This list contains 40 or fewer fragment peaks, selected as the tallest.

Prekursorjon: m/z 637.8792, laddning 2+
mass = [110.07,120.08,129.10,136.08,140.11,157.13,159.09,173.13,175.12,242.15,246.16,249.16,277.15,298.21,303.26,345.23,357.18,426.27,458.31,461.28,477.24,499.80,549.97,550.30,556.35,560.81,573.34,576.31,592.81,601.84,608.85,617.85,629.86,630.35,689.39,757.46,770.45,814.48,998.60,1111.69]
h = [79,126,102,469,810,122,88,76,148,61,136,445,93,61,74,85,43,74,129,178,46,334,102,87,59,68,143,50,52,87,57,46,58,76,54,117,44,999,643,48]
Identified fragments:
175.12 y1 +R
246.16 y2 +A
345.23 y3 +V
458.31 y4 +L
573.34 y5 +D
757.46 y6 +K[Propionyl]
814.48 y7 +G
998.60 y8 +K[Propionyl]
499.80 y8^2
1111.69 y9 +L
556.35 y9^2
277.15 b2 +YL
461.28 b3 +K[Propionyl]
249.16 a2
242.15 int(K[Propionyl]G)
298.21 int(LK[Propionyl])
357.18 int(GK[Propionyl]D)
426.27 int(K[Propionyl]GK[Propionyl])
136.08 imm. Y
Candidates, best first:
1. YLK[Propionyl]GK[Propionyl]DLVAR 0.90
Modified residues: propionylation on K3 and propionylation on K5
Share of listed intensity explained: 65%
From protein: Agrin (AGRN, O00468)
Position in protein: 73-82
Taxon: Homo sapiens
Residues the ladder does not order: none

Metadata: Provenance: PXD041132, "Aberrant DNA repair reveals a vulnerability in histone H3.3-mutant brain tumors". The sample was taken from Homo sapiens. Sample details: strain: U2OS; material: cells (histone gel bands from total extract). Enzymatic digestion was performed using trypsin. The peptide ions were fragmented by HCD; the mass spectrometer was Q Exactive HF.